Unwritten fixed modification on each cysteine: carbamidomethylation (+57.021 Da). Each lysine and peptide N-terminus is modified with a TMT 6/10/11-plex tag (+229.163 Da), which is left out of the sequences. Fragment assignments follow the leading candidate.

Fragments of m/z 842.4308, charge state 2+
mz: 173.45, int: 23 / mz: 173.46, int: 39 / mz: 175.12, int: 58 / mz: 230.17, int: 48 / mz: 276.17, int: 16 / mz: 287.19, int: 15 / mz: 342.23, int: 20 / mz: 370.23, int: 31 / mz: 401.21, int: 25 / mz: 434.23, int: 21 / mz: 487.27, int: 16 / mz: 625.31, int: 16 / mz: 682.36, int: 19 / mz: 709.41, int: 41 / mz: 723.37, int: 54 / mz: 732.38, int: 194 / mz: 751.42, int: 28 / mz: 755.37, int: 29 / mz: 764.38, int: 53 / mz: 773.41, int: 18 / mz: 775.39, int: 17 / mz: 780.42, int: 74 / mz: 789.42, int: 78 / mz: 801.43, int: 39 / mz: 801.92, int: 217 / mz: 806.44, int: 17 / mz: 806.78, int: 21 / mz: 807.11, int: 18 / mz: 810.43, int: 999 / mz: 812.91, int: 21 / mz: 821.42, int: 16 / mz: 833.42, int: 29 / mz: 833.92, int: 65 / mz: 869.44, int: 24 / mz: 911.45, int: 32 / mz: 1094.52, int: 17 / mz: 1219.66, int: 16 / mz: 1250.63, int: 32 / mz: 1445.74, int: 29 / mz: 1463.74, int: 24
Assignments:
* 175.12 = y(1) +R
* 401.21 = y(3) +PE
* 751.42 = y(6) +PPR
* 911.45 = y(7) +C
* 1250.63 = y(10) +PLE
* 287.19 = b(1) +G
* 434.23 = b(2) +M[Oxidation]
* 773.41 = b(5) +PLE
* 755.37 = b(11)²⁺
* 370.23 = b(2)-CH4SO
* 709.41 = b(5)-CH4SO
* 869.44 = b(6)-CH4SO
* 1445.74 = b(11)-CH4SO
* 810.43 = parent-CH4SO²⁺
* 833.42 = parent-H2O²⁺
* 833.92 = parent-NH3²⁺
* 230.17 = cleaved tag
Likeliest peptide: GM[Oxidation]PLECPPRPER 90%
Modifications: oxidation on M2
Molecular formula: C68[13C]4H119N20[15N]O21S2
Calculated monoisotopic mass: 1682.8435 Da
Precursor mass error: +2.1 ppm
Matched intensity: 60%
From protein: Sperm microtubule inner protein 6 (SPMIP6, Q8NCR6)
Residues: 142-153
Observed mass: 1682.847 Da
Order not fixed by the main ion series: P3-E5, P7-R9, P10-E11

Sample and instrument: Species of origin: Homo sapiens. Sample conditions: material: sperm from semen; clinical group: normal. Cleaved with trypsin. Spectra from Orbitrap Fusion, fragmentation method HCD.